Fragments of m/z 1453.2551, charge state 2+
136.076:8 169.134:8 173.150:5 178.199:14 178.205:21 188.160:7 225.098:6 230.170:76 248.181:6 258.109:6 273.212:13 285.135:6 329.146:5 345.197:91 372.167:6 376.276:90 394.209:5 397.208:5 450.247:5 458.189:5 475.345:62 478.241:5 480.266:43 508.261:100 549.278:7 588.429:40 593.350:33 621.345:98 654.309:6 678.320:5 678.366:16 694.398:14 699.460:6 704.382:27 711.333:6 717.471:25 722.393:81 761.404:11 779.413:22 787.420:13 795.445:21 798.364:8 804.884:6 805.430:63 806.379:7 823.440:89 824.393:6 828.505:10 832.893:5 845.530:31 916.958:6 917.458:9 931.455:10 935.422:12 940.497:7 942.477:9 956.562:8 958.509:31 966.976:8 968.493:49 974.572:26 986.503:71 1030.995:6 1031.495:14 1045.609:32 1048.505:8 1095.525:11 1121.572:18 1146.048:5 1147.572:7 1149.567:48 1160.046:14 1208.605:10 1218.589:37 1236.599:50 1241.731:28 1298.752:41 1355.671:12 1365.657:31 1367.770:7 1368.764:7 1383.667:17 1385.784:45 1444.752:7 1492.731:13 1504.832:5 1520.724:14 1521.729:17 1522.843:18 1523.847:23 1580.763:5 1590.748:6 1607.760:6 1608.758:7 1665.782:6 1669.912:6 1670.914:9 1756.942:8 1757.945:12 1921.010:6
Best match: (+229.16)-DYLTTYYSFHSGPVAEQEIVK(+229.16)
Assignment confidence: 0.99
Chemical formula: C129[13C]8H203N27[15N]2O40 | Backbone bonds with an ion: 19 of 20 | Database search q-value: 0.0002 | Protein: Indolethylamine N-methyltransferase (Inmt, P40936) | Species: Mus musculus | Observed mass: 2904.496 Da
Peak labels:
imm(Y) 136.076
int HS 225.098
intact tag 230.170
int EQ 258.109
int FH 285.135
int AEQ 329.146
b1 345.197
int SFH 372.167
y1 376.276
int PVAE 397.208
int AEQE 458.189
y2 475.345
a2 480.266
b2 508.261
y3 588.429
a3 593.350
b3 621.345
int PVAEQE 654.309
a4 694.398
y4-H2O 699.460
b4-H2O 704.382
y4 717.471
b4 722.393
a5 795.445
b5-H2O 805.430
b5 823.440
y5-NH3 828.505
b12^2+ 832.893
y5 845.530
y6-H2O 956.562
a6 958.509
b6-H2O 968.493
y6 974.572
b6 986.503
b16^2+ 1030.995
y7 1045.609
a7 1121.572
b7 1149.567
a8 1208.605
b8-H2O 1218.589
b8 1236.599
y9 1241.731
y10 1298.752
a9 1355.671
b9-H2O 1365.657
y11-H2O 1367.770
y11-NH3 1368.764
b9 1383.667
y11 1385.784
parent-NH3^2+ 1444.752
a10 1492.731
y12-H2O 1504.832
b10 1520.724
b10 13C 1521.729
y12 1522.843
y12 13C 1523.847
b11 1607.760
b11 13C 1608.758
y13 1669.912
y13 13C 1670.914
y14 1756.942
y14 13C 1757.945

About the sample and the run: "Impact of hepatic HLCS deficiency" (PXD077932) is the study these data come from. The analysed material came from Mus musculus. Sample conditions: run type: fraction series; material: liver; genotype: Hlcs floxed; time: 24 h fasted; tmt mix: eGFP-injected control and iCre-injected Hlcs liver knockout; fraction: 6. The enzyme used for digestion was trypsin. Precursors were fragmented using HCD; instrument: Orbitrap Fusion Lumos.